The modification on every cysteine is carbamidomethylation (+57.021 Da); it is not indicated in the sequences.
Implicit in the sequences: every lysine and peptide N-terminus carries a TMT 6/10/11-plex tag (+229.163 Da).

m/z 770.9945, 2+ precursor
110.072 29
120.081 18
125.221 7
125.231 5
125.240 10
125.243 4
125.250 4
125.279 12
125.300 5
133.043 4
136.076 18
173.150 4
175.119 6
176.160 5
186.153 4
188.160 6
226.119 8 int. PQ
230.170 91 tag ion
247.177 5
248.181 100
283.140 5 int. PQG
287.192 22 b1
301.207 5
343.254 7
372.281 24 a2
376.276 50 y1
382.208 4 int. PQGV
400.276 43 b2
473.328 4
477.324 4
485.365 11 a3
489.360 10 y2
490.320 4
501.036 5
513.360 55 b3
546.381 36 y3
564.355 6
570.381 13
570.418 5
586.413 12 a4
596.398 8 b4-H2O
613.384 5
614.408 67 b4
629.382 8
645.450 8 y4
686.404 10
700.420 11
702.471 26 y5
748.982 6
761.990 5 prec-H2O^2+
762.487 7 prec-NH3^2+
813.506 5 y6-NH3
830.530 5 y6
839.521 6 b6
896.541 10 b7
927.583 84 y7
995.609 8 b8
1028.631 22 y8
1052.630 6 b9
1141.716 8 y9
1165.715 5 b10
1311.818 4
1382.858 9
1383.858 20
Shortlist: {"GLLTPQGVGLK": "confident, 99%"}
Modified residues: only the fixed ones
Molecular formula: C65[13C]8H127N15[15N]2O18
Theoretical neutral mass: 1539.9754 Da
Backbone bonds with an ion: 10 of 10
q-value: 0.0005
Protein's organism: Gadus morhua
Order taken from the database: none

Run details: Species: Gadus morhua. Sample details: material: liver. Protease: trypsin. Instrument: Q Exactive (fragmentation by HCD).